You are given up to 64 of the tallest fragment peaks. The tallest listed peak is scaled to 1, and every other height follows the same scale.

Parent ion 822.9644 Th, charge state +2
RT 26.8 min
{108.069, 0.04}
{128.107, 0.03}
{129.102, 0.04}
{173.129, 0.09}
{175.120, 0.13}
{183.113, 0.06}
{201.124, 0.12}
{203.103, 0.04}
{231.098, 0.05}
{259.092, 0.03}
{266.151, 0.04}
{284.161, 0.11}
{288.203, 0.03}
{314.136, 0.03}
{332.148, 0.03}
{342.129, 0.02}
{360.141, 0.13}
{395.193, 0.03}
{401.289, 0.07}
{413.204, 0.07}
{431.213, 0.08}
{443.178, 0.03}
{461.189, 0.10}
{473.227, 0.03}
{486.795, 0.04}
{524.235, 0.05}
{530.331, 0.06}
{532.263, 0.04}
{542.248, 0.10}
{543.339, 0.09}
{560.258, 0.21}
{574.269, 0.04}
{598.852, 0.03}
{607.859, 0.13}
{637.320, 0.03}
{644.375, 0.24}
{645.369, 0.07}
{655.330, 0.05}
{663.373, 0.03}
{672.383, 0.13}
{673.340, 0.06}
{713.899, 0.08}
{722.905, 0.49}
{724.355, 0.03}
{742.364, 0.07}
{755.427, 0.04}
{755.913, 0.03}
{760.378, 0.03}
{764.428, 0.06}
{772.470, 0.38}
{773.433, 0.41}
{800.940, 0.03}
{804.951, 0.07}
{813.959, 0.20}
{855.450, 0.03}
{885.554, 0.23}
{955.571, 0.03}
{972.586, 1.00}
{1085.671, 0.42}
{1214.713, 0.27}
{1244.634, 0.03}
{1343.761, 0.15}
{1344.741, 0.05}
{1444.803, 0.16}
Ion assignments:
y1+: 175.120
y2+: 288.203
y3+: 401.289
y4+: 530.331
y5+: 644.375
y6+: 772.470
y7+: 885.554
y8+: 972.586
y8++: 486.795
y9+: 1085.671
y9++: 543.339
y10+: 1214.713
y10++: 607.859
y11+: 1343.761
y11++: 672.383
y12+: 1444.803
y12++: 722.905
y13++: 773.433
b2+: 201.124
b4+: 431.213
b5+: 560.258
b6+: 673.340
b7+: 760.378
b11+: 1244.634
y10-H2O++: 598.852
y11-H2O++: 663.373
y12-H2O++: 713.899
y13-H2O++: 764.428
b2-H2O+: 183.113
b3-H2O+: 284.161
b4-H2O+: 413.204
b5-H2O+: 542.248
b6-H2O+: 655.330
b7-H2O+: 742.364
b8-H2O+: 855.450
a2+: 173.129
a5+: 532.263
prec-H2O++: 813.959
TT internal: 203.103
TE internal: 231.098
EE internal: 259.092
TTE-H2O internal: 314.136
TTE internal: 332.148
TEE-H2O internal: 342.129
TEE internal: 360.141
TTEE internal: 461.189
TEEI internal: 473.227
Ranked matches: {"VTTEEISLKNELIR": 0.99}
Elemental formula: C71H125N19O25; Calculated monoisotopic mass: 1643.9094 Da; Precursor error: +2.9 ppm; Cleavages seen: 13 of 13; Species: Methanococcus maripaludis; Observed mass: 1643.914 Da; Residues whose order the peaks leave open: none

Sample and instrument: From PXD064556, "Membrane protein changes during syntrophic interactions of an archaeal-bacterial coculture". Organisms in this study: Nitratidesulfovibrio vulgaris str. Hildenborough and Methanococcus maripaludis S2. Sample details: treatment: monoculture; material: whole cells; medium: CCMA medium, anaerobic, 37 °C; time: stationary phase. The enzyme used for digestion was trypsin. Instrument = Orbitrap Exploris 480; fragmentation = HCD.